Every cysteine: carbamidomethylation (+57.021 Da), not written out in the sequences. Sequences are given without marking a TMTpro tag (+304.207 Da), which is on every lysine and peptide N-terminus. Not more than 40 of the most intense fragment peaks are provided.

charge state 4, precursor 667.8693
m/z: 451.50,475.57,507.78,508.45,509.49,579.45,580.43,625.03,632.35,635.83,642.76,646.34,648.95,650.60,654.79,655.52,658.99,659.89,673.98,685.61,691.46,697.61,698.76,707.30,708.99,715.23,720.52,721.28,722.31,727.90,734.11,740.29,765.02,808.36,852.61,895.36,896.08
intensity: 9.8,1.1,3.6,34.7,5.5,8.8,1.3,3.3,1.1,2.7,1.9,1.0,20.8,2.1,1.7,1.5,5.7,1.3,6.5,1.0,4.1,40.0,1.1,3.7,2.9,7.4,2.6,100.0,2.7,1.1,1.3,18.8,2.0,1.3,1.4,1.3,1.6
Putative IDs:
  KEGTGSTATSSSSTAGAAGK (confidence 99%)
Mods: only the fixed ones | Molecular formula: C92[13C]21H193N25[15N]6O41 | Calculated monoisotopic mass: 2667.4497 Da | Intensity explained: 21% | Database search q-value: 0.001 | Source protein: Eukaryotic translation initiation factor 3 subunit H (EIF3H, O15372) | Residues: 5-24 | Taxon: Homo sapiens
Fragment ions: 451.50 y(1), 508.45 y(2), 579.45 y(3), 650.60 y(4), 691.46 y(13)-H2O^2+, 509.49 y(2) M+1, 580.43 y(3) M+1

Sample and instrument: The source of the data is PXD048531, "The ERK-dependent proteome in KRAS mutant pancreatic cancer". Sampled organism(s): Homo sapiens. The sample: material: cultured cells; health: pancreatic ductal adenocarcinoma (KRAS mutant); extract: total peptides (global proteome); multiplexed conditions: SCH772984 1 uM vs vehicle (DMSO), 1 h and 24 h; fraction: 8. Protein digestion was performed with trypsin. The spectra come from Orbitrap Fusion Lumos, and fragmentation was by CID. Fragments were measured at unit resolution, so match them within 0.5 m/z.